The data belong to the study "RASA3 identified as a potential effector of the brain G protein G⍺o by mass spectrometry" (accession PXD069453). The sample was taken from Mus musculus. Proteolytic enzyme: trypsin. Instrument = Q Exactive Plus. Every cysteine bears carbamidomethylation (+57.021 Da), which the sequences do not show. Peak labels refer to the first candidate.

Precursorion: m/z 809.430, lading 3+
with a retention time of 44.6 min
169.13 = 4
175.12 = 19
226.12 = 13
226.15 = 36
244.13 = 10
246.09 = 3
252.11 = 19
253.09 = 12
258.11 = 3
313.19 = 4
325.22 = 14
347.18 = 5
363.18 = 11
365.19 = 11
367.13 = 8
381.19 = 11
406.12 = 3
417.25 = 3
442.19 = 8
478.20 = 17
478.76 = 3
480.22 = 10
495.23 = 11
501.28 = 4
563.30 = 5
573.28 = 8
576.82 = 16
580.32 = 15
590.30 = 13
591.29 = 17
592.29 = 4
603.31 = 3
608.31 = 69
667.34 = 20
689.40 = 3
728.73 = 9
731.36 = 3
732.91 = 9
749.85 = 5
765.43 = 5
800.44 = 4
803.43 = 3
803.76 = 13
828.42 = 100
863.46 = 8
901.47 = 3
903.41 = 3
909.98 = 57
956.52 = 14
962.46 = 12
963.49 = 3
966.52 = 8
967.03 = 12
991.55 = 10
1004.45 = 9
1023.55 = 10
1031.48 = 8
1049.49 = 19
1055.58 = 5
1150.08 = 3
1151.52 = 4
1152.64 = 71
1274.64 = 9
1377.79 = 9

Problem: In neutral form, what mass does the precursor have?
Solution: Result 2425.268 Da; calc: (m/z − 1.00728) × 3.

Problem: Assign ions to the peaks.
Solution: 175.12 -> y1 | 226.12 -> b2-H2O | 226.15 -> int(PK) | 244.13 -> b2 | 252.11 -> int(HN) | 253.09 -> int(DH) | 258.11 -> int(QE) | 313.19 -> int(SPK) | 325.22 -> int(KPV) | 363.18 -> b3-H2O | 365.19 -> int(HNI) | 367.13 -> int(DHN) | 381.19 -> b3 | 417.25 -> y3 | 442.19 -> int(PQES) | 478.20 -> b4-NH3 | 478.76 -> y8^2+ | 480.22 -> int(DHNI) | 495.23 -> b4 | 576.82 -> y10^2+ | 580.32 -> a5 | 590.30 -> b5-H2O | 591.29 -> b5-NH3 | 603.31 -> y5 | 608.31 -> b5 | 667.34 -> int(PQESPK) | 689.40 -> y12^2+ | 731.36 -> y6 | 732.91 -> y13^2+ | 803.43 -> p-H2O^3+ | 803.76 -> p-NH3^3+ | 828.42 -> y7 | 901.47 -> y16-NH3^2+ | 909.98 -> y16^2+ | 956.52 -> y8 | 962.46 -> b8 | 966.52 -> y17^2+ | 967.03 -> y17^2+ isotope | 1023.55 -> y18^2+ | 1031.48 -> b9-H2O | 1049.49 -> b9 | 1055.58 -> y9 | 1152.64 -> y10 | 1274.64 -> b11 | 1377.79 -> y12

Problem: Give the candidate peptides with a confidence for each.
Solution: KDHNIPQESPKPVKPQGELER (secure)

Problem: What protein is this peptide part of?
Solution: Myosin-10 (Myh10, Q5SV64), residues 206 to 226.